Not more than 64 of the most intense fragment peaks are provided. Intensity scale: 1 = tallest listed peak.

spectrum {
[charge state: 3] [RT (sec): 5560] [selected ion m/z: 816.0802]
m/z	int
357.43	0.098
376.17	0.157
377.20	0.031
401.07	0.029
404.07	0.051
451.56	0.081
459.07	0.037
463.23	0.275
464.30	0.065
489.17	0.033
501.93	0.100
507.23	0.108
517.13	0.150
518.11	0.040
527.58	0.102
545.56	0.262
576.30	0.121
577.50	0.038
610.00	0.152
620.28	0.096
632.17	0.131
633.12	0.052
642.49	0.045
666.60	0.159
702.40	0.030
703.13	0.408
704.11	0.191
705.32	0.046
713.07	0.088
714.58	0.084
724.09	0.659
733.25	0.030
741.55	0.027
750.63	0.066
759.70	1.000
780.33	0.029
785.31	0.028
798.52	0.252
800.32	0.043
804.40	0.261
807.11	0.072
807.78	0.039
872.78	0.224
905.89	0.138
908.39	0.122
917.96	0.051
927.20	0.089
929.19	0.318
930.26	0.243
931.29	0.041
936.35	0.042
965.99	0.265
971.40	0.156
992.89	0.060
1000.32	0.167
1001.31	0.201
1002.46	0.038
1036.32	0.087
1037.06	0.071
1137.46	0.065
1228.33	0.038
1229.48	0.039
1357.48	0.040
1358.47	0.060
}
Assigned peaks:
376.17 → y1 +K[+229.1629]
463.23 → y2 +S
576.30 → y3 +I
357.43 → y4^2 +H
800.32 → y5 +S
501.93 → y7^2 +TT
610.00 → y9^2 +ES
666.60 → y10^2 +L
724.09 → y11^2 +D
759.70 → y12^2 +A
872.78 → y14^2 +LL
908.39 → y15^2 +A
965.99 → y16^2 +D
1137.46 → y19^2 +DDL
404.07 → b3 +[+42.0106]-MDD
517.13 → b4 +L
632.17 → b5 +D
703.13 → b6 +A
929.19 → b8 +LL
1000.32 → b9 +A
1357.48 → b12 +DLE
936.35 → b17^2
992.89 → b18^2 +I
1036.32 → b19^2 +S
377.20 → y1+i
464.30 → y2+i
518.11 → b4+i
577.50 → y3+i
633.12 → b5+i
704.11 → b6+i
Likeliest peptide: [+42.0106]-MDDLDALLADLESTTSHISK[+229.1629]
Match confidence: very high
Close rivals: none close
Explained intensity: 64%; Cleavages seen: 16 of 19; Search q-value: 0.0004; Stretches of unproven order: none

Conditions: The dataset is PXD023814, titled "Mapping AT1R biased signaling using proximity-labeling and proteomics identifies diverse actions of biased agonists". Sample: Homo sapiens. Protease used: trypsin. Fragmentation = CID. Fragments were measured at unit resolution, so match them within 0.5 m/z.